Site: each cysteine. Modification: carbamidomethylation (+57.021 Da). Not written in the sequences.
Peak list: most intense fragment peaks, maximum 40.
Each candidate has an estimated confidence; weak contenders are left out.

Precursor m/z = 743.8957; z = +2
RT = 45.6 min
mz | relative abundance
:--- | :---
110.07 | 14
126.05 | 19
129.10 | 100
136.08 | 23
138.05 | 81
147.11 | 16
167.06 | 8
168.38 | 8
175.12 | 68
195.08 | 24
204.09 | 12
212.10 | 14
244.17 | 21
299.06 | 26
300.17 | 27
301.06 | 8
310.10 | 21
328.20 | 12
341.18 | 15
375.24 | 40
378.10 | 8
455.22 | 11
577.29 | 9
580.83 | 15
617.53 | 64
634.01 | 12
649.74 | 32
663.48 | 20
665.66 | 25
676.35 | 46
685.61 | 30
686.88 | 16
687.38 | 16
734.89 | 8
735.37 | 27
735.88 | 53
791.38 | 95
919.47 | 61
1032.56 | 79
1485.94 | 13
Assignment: NPDKLKDVSDSIR, 0.99
Mods: none
Elemental formula: C62H107N19O23
Precursor error: -1.3 ppm
Explained intensity: 47%
Bond coverage: 10 of 12
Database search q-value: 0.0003
Precursor neutral mass: 1485.777 Da
Stretches of unproven order: S9-D10, S11-I12
Assignments: 175.12 [y1], 375.24 [y3], 577.29 [y5], 676.35 [y6], 791.38 [y7], 919.47 [y8], 1032.56 [y9], 580.83 [y10^2], 686.88 [y12^2], 212.10 [b2], 455.22 [b4], 195.08 [b2-17], 310.10 [b3-17], 734.89 [prec-18^2], 735.37 [prec-17^2], 341.18 [int PDK], 687.38 [y12^2 M+1]

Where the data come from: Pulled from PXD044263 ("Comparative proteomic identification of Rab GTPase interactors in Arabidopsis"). Origin (species): Arabidopsis thaliana. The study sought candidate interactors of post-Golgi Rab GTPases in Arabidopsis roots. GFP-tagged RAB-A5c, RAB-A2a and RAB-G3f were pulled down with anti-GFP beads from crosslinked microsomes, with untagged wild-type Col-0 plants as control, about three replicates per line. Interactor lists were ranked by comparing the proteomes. Conditions of this sample: strain: Col-0; material: roots; treatment: naphthyl acetic acid; dose: 5 µM; time: 3 days after treatment (17 days growth); medium: 0.3x Murashige and Skoog, 1% sucrose, liquid; extract: anti-GFP co-immunoprecipitation of crosslinked microsomes. Proteins were digested with trypsin. What were the spectra measured on? Q Exactive.